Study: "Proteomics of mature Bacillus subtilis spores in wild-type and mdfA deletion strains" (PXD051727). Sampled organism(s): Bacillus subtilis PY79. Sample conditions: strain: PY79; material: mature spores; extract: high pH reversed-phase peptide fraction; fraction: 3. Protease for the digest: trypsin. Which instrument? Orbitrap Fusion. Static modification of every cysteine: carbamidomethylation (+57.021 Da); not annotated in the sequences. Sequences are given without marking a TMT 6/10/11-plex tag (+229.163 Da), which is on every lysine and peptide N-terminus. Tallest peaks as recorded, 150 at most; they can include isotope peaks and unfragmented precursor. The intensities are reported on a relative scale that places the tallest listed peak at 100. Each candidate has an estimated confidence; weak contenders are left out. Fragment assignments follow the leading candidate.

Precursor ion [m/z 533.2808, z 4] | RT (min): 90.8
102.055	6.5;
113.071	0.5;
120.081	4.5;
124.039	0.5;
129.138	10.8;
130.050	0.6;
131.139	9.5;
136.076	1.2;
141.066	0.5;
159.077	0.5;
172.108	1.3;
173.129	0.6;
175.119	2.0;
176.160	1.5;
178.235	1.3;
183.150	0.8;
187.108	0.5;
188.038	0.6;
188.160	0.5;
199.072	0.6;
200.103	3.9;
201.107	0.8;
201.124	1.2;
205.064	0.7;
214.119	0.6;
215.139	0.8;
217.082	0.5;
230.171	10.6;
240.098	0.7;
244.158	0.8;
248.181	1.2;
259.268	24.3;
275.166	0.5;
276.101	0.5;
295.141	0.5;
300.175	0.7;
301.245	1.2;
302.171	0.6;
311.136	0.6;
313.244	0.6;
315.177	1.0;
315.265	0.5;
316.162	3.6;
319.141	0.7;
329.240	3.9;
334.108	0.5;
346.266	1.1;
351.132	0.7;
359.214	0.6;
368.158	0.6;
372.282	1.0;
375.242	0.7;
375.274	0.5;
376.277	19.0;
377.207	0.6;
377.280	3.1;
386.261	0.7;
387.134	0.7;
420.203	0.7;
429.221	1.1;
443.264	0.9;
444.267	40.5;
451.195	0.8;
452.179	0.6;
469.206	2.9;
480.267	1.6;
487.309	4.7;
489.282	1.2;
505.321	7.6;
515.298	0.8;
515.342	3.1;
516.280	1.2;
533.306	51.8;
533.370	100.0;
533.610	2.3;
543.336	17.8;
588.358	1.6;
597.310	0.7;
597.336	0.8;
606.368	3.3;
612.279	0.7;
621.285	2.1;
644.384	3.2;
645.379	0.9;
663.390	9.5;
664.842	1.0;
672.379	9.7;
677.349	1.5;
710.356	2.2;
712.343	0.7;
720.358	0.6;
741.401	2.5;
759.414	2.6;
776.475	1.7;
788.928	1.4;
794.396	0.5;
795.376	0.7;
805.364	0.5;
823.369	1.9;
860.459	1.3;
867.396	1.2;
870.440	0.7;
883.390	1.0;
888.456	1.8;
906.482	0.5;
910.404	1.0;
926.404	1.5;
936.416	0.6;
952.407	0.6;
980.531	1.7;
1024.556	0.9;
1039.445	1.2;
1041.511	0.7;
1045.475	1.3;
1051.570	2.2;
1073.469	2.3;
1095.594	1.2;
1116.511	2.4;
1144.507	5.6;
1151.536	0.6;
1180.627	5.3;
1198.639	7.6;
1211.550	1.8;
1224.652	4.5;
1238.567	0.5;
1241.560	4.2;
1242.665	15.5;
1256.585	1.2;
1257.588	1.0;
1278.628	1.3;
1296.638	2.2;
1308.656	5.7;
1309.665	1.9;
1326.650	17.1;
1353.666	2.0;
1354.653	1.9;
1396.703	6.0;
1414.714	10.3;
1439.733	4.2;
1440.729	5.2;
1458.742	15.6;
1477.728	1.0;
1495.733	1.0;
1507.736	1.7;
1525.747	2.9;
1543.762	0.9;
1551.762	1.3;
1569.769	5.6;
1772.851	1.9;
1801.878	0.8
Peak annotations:
* 376.277 = y1
* 505.321 = y2
* 606.368 = y3
* 663.390 = y4
* 776.475 = y5
* 1458.742 = y11
* 794.396 = y12++
* 1801.878 = y14
* 329.240 = b1
* 444.267 = b2
* 543.336 = b3
* 672.379 = b4
* 759.414 = b5
* 926.404 = b6
* 1073.469 = b7
* 1144.507 = b8
* 1241.560 = b9
* 1354.653 = b10
* 487.309 = y2-H2O
* 244.158 = y2-H2O++
* 588.358 = y3-H2O
* 645.379 = y4-H2O
* 677.349 = y10-H2O++
* 1440.729 = y11-H2O
* 1569.769 = y12-H2O
* 741.401 = b5-H2O
* 301.245 = a1
* 515.342 = a3
* 644.384 = a4
* 1045.475 = a7
* 1116.511 = a8
* 1326.650 = a10
* 141.066 = int GT-H2O
* 159.077 = int GT
* 199.072 = int ES-H2O
* 217.082 = int ES
* 102.055 = imm E
* 120.081 = imm F
* 230.171 = whole tag
* 129.138 = tag reporter
* 131.139 = tag reporter
* 377.280 = y1 isotope
Best hit: VDVESEFAPIIGTEK with a calcium ion in place of two protons (+37.947 Da); the site is not settled
Posterior probability: 90%
Precursor neutral mass: 2129.094 Da